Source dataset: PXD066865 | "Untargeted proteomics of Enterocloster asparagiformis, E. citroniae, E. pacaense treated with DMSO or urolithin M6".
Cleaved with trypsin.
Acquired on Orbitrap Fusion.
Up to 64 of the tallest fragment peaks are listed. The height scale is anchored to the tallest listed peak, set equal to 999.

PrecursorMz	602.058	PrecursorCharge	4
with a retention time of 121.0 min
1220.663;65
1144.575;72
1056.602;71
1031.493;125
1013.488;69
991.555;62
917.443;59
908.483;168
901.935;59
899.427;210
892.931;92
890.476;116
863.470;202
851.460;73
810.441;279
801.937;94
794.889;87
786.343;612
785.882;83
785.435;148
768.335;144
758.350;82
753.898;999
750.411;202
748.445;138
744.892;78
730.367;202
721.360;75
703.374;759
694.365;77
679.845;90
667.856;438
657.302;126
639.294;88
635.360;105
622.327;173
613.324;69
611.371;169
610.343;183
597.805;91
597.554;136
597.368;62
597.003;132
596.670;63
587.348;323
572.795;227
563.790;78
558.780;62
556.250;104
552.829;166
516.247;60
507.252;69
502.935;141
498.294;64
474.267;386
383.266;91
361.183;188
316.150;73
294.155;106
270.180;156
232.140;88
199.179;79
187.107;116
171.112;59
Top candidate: GVHFDTELTADDLKDLANRFK (99%)
Modifications: none
Molecular formula: C106H165N29O35
Calculated monoisotopic mass: 2404.2023 Da
Bond coverage: 12 of 20
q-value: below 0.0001
Protein match: Pyruvate, phosphate dikinase (ppdK, C0CX47)
Taxon: [Clostridium] asparagiforme
Order taken from the database: G1-H3, F4-D5, L13-K14, A17-K21
Peak assignments: [(294.155, "b3"), (502.935, "y13+++"), (552.829, "y9++"), (556.250, "b5"), (597.554, "prec-H2O++++"), (597.805, "prec-NH3++++"), (610.343, "y10++"), (635.360, "y5"), (639.294, "b6-H2O"), (657.302, "b6"), (667.856, "y11++"), (694.365, "y12-H2O++"), (703.374, "y12++"), (744.892, "y13-H2O++"), (748.445, "y6"), (753.898, "y13++"), (758.350, "a7"), (768.335, "b7-H2O"), (786.343, "b7"), (810.441, "y14++"), (863.470, "y7"), (899.427, "b8")]